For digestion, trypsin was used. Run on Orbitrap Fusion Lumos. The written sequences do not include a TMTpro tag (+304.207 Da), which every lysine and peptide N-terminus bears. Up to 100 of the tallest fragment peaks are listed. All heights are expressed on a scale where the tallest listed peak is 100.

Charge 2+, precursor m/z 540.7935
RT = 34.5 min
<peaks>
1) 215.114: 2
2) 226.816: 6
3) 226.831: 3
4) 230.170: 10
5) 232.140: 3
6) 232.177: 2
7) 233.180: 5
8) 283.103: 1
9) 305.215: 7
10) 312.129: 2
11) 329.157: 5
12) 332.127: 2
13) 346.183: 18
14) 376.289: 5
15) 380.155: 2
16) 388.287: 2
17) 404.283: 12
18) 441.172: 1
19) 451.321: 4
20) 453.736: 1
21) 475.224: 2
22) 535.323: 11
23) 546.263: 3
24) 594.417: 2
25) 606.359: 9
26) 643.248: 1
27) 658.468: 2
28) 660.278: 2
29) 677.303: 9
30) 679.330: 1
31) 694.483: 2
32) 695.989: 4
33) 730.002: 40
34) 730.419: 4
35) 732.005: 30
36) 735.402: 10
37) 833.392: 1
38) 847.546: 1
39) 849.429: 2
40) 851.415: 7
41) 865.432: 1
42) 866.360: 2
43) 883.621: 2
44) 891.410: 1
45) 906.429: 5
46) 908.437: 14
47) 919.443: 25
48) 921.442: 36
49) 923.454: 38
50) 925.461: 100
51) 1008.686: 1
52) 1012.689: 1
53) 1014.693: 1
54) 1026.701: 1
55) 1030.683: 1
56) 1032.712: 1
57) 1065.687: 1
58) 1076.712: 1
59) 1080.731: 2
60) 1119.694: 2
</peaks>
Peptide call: VMAENGR (confidence 98%)
Elemental formula: C38[13C]7H78N12[15N]2O14S
Calculated mass: 1079.5718 Da
Precursor error: +0.6 ppm
Matched intensity: 21%
Bond coverage: 5 of 6
Precursor neutral mass: 1079.572 Da
Order not fixed by the main ion series: G6-R7
Ions assigned: 215.11 = y2-NH3; 232.14 = y2; 305.22 = intact tag; 329.16 = y3-NH3; 346.18 = y3; 376.29 = a1; 404.28 = b1; 475.22 = y4; 535.32 = b2; 546.26 = y5; 606.36 = b3; 660.28 = y6-NH3; 677.30 = y6; 735.40 = b4